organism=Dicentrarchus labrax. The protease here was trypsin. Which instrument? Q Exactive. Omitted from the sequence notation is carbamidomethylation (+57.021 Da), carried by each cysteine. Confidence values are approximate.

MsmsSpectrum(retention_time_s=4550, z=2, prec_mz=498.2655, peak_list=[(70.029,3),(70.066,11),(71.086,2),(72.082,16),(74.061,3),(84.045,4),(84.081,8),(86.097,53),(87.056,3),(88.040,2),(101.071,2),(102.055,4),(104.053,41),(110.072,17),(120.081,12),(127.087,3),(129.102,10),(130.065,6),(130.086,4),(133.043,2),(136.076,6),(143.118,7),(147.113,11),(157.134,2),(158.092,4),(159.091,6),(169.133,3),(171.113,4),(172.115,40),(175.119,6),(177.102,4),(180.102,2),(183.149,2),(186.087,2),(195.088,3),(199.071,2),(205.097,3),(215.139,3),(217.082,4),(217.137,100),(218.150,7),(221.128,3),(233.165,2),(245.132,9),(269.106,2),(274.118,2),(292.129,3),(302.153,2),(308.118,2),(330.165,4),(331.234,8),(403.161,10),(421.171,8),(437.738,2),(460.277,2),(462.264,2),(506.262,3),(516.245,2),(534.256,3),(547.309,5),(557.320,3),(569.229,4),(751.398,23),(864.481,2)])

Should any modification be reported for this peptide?
Negative.

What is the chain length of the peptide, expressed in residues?
The peptide has 9 residues.

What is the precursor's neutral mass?
The neutral mass is 994.516 Da, from (m/z − 1.00728) × 2.

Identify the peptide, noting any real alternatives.
MIGFSEIAK (confidence 0.99)

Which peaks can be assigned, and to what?
  147.113 y1
  218.150 y2
  331.234 y3
  460.277 y4
  547.309 y5
  751.398 y7
  864.481 y8
  245.132 b2
  302.153 b3
  129.102 y1-H2O
  130.086 y1-NH3
  217.137 a2
  143.118 int(IG-CO)
  171.113 int(IG)
  177.102 int(GF-CO)
  199.071 int(SE-H2O)
  205.097 int(GF)
  217.082 int(SE)
  274.118 int(GFS-H2O)
  292.129 int(GFS)
  330.165 int(SEI)
  421.171 int(GFSE)
  84.045 immonium E-H2O
  84.081 immonium K-NH3
  86.097 immonium L/I
  102.055 immonium E
  104.053 immonium M
  120.081 immonium F

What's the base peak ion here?
m/z 217.137 is due to a2, that is, the first 2 residues (MI), charge 1+, minus CO.

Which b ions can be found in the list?
b2 and b3.

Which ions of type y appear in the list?
y1, y2, y3, y4, y5, y7 and y8.

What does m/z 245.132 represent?
The ion at m/z 245.132 is b2, corresponding to the first 2 residues (MI), charge 1+.